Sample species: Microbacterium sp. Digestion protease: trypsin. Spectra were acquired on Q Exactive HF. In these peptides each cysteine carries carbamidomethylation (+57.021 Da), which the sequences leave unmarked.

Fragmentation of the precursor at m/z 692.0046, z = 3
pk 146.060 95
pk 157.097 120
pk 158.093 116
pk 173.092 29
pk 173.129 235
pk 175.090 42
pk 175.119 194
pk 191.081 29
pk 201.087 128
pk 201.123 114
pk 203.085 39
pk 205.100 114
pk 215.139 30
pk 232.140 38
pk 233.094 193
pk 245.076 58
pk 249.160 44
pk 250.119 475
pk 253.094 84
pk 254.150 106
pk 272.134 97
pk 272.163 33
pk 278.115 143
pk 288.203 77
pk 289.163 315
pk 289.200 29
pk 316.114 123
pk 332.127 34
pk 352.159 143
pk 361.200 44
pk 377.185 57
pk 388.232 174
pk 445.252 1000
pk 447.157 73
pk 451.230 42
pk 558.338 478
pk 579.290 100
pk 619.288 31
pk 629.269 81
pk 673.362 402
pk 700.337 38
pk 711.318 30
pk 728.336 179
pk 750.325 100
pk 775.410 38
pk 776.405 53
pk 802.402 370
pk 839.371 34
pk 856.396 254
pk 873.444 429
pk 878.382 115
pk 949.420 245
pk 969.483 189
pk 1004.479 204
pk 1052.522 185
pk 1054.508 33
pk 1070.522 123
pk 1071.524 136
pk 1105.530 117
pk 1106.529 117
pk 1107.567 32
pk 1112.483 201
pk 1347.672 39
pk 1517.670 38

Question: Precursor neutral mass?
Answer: 2072.992 Da = 3 × (m/z − 1.00728).

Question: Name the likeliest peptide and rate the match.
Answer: NYVDHVQITMAEDIGVGGR, probability 0.99

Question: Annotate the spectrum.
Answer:
int(GV): 157.097
y1-NH3: 158.093
int(AE-CO): 173.092
int(MA-CO): 175.090
y1: 175.119
int(AE): 201.087
int(MA): 203.085
int(TM-CO): 205.100
int(IT): 215.139
y2: 232.140
int(TM): 233.094
int(ED): 245.076
a2: 250.119
int(DH): 253.094
y3-NH3: 272.134
b2: 278.115
y3: 289.163
int(AED): 316.114
int(MAE): 332.127
int(VDH): 352.159
b3: 377.185
y4: 388.232
y5: 445.252
int(MAED): 447.157
int(VDHV): 451.230
y6: 558.338
b5: 629.269
y7: 673.362
b6-NH3: 711.318
b6: 728.336
b13-NH3 2+: 750.325
y8: 802.402
b7-NH3: 839.371
b7: 856.396
y9: 873.444
b8: 969.483
y10: 1004.479
b9-H2O: 1052.522
b9: 1070.522
b9 isotope: 1071.524
y11: 1105.530
y11 isotope: 1106.529